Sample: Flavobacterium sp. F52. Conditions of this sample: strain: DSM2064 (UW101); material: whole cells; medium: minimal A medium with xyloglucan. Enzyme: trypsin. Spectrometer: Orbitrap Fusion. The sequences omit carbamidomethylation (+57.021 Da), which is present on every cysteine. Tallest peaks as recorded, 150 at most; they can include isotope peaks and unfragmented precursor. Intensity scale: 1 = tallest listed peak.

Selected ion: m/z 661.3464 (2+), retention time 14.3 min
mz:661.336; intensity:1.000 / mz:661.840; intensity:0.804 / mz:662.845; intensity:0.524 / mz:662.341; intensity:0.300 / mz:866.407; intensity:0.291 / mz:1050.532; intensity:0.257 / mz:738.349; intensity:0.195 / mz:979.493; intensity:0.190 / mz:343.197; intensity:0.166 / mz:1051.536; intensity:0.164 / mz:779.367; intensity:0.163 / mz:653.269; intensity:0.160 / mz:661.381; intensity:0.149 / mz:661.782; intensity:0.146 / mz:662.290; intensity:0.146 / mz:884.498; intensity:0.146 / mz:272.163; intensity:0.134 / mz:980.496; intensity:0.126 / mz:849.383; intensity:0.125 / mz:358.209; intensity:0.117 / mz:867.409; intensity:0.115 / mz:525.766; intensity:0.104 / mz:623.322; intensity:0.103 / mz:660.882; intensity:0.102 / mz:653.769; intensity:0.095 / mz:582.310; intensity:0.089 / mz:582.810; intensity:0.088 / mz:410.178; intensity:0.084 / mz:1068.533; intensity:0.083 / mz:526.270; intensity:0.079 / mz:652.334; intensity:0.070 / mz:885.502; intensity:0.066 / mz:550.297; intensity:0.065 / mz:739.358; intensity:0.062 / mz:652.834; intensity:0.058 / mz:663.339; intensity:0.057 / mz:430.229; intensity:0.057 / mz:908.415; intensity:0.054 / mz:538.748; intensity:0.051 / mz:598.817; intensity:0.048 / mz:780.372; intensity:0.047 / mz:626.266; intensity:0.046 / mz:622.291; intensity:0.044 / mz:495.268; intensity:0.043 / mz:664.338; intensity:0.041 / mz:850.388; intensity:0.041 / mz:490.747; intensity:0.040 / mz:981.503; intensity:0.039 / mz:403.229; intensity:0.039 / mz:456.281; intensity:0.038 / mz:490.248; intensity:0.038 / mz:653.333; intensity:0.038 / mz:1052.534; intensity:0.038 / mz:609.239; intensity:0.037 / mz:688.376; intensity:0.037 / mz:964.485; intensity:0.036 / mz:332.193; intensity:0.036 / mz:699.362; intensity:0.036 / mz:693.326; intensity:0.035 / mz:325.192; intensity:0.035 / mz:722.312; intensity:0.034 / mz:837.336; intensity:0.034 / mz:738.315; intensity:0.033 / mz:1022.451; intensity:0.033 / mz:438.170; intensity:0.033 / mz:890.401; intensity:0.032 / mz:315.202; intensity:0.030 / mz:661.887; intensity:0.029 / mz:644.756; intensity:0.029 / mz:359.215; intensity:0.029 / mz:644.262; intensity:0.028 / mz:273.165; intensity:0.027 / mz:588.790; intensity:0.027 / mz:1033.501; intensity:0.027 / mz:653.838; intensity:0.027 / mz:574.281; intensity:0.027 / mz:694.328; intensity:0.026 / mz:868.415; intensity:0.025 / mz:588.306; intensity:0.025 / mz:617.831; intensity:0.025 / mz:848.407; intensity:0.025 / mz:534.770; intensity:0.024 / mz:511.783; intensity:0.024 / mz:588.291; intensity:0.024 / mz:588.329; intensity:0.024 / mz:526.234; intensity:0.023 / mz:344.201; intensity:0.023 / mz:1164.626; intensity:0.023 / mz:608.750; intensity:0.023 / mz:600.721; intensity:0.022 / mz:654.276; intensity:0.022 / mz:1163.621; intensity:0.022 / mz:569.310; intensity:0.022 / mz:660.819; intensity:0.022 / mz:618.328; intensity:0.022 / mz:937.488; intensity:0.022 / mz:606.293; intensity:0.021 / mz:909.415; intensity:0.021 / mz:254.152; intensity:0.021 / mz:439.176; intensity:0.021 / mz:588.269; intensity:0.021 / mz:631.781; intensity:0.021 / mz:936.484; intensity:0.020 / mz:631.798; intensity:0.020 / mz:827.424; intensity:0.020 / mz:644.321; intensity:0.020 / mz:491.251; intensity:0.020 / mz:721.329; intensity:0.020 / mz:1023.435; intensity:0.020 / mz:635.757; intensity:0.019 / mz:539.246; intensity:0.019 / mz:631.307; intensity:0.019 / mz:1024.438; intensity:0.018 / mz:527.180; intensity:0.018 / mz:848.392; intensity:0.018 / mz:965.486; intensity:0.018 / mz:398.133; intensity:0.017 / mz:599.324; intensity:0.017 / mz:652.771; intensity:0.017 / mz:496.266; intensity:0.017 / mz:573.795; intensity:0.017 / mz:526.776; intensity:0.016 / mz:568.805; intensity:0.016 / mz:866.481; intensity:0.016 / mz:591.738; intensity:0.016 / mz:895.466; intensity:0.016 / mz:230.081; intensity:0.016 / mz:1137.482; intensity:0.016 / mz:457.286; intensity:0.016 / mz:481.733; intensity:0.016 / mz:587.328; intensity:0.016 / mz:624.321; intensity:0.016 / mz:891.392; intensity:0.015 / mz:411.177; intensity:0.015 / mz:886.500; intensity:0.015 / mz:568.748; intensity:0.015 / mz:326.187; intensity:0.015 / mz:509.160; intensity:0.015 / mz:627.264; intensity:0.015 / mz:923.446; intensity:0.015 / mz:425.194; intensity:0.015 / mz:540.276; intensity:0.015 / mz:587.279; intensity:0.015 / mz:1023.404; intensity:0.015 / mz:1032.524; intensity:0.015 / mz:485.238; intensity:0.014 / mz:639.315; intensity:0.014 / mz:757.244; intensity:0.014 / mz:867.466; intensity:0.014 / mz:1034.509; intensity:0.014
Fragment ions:
* 358.209 = y3 +PNK
* 495.268 = y4 +H
* 623.322 = y5 +Q
* 738.349 = y6 +D
* 866.407 = y7 +Q
* 979.493 = y8 +L
* 490.248 = y8++
* 1050.532 = y9 +A
* 525.766 = y9++
* 1163.621 = y10 +I
* 582.310 = y10++
* 617.831 = y11++ +A
* 272.163 = b3 +SAI
* 343.197 = b4 +A
* 456.281 = b5 +L
* 699.362 = b7 +QD
* 827.424 = b8 +Q
* 964.485 = b9 +H
* 588.291 = b11++ +PN
* 606.293 = y5-NH3
* 721.329 = y6-NH3
* 848.407 = y7-H2O
* 849.383 = y7-NH3
* 425.194 = y7-NH3++
* 481.733 = y8-NH3++
* 1032.524 = y9-H2O
* 1033.501 = y9-NH3
* 573.795 = y10-NH3++
* 254.152 = b3-H2O
* 325.192 = b4-H2O
* 315.202 = a4
* 936.484 = a9
* 652.334 = precursor-H2O++
* 485.238 = internal LQDQ
* 273.165 = b3 isotope
* 344.201 = b4 isotope
* 359.215 = y3 isotope
* 457.286 = b5 isotope
* 490.747 = y8++ isotope
* 491.251 = y8++ 2nd isotope
* 526.270 = y9++ isotope
* 526.776 = y9++ 2nd isotope
* 582.810 = y10++ isotope
* 588.790 = b11++ isotope
* 618.328 = y11++ isotope
* 624.321 = y5 isotope
* 652.834 = precursor-H2O++ isotope
* 653.333 = precursor-H2O++ 2nd isotope
* 653.838 = precursor-H2O++ 3rd isotope
* 739.358 = y6 isotope
* 850.388 = y7-NH3 isotope
* 867.409 = y7 isotope
* 868.415 = y7 2nd isotope
* 937.488 = a9 isotope
* 965.486 = b9 isotope
* 980.496 = y8 isotope
* 981.503 = y8 2nd isotope
* 1034.509 = y9-NH3 isotope
* 1051.536 = y9 isotope
* 1052.534 = y9 2nd isotope
* 1164.626 = y10 isotope
Best candidate: SAIALQDQHPNK [near certain]
PTMs: none; Monoisotopic mass: 1320.6786 Da; Bonds covered: 10 of 11